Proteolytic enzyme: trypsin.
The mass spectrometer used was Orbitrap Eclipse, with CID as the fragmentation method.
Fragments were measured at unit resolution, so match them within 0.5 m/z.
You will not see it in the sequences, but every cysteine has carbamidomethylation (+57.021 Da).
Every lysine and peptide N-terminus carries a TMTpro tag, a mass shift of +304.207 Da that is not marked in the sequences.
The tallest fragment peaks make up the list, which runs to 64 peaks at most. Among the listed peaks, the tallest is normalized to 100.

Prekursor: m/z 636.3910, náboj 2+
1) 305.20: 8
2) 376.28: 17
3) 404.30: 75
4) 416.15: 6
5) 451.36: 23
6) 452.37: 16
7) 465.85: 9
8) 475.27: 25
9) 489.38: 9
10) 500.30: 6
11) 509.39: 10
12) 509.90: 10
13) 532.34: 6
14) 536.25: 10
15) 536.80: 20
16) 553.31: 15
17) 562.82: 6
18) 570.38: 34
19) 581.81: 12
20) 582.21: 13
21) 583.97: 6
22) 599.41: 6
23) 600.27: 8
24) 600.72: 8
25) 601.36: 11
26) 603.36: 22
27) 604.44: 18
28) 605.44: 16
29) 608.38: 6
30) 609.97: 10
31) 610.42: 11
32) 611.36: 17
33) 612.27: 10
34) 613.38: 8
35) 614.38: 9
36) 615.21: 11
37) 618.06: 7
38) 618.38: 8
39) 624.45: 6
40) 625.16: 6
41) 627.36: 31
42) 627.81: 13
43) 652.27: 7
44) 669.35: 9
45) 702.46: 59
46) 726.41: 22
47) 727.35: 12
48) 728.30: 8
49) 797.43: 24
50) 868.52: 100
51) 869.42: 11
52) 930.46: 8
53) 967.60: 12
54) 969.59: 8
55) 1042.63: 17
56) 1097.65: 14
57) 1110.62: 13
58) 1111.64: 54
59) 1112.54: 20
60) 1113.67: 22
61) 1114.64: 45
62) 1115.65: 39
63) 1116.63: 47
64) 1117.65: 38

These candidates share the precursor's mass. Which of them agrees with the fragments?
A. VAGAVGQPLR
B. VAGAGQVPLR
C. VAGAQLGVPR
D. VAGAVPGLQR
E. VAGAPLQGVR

Option: D; peptide: VAGAVPGLQR.

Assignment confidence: 0.99
Fragment assignments: 868.52 y9+, 404.30 b1+, 702.46 b5+, 570.38 y5+, 627.36 parent-H2O++, 475.27 b2+, 797.43 y8+, 603.36 b4+, 376.28 a1+, 553.31 y5-NH3+, 1097.65 b9+, 869.42 y9+ 13C, 669.35 y6+, 969.59 b8+, 416.15 y3+, 532.34 b3+